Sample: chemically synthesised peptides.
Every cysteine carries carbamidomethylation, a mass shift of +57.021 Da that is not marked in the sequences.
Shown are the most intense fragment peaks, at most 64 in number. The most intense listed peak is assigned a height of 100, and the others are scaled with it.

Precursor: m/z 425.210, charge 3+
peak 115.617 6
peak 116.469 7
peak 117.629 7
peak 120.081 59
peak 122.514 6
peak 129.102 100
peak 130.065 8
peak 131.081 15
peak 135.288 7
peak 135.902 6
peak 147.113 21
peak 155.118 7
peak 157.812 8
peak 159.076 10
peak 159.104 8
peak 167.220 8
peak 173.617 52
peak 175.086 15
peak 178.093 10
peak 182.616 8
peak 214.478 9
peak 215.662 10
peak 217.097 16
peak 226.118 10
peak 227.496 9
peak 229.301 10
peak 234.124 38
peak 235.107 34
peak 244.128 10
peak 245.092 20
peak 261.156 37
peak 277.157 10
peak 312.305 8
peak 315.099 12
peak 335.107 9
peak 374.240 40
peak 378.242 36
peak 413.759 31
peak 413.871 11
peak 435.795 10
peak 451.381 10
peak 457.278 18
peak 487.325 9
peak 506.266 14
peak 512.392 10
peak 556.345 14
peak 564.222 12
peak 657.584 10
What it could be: {"N[+0.9840]FSAAKS[+79.9663]LLNK": 0.98}
Mods: deamidation on N1 and phosphorylation on S7
Calculated monoisotopic mass: 1272.6115 Da
Explained intensity: 56%
Bond coverage: 5 of 10
Measured neutral mass: 1272.608 Da
Residues the ladder does not order: N1-F2, S3-S7
Annotated peaks: immonium F (120.081); y1-H2O (129.102); y2^2 (131.081); y1 (147.113); internal SA (159.076); a2 (235.107); y2-NH3 (244.128); b2-H2O (245.092); y2 (261.156); y3 (374.240); y7-H3PO4^2 (378.242); y8-H3PO4^2 (413.759); y9-H3PO4^2 (457.278); y4 (487.325); y9^2 (506.266); y5-H3PO4 (556.345)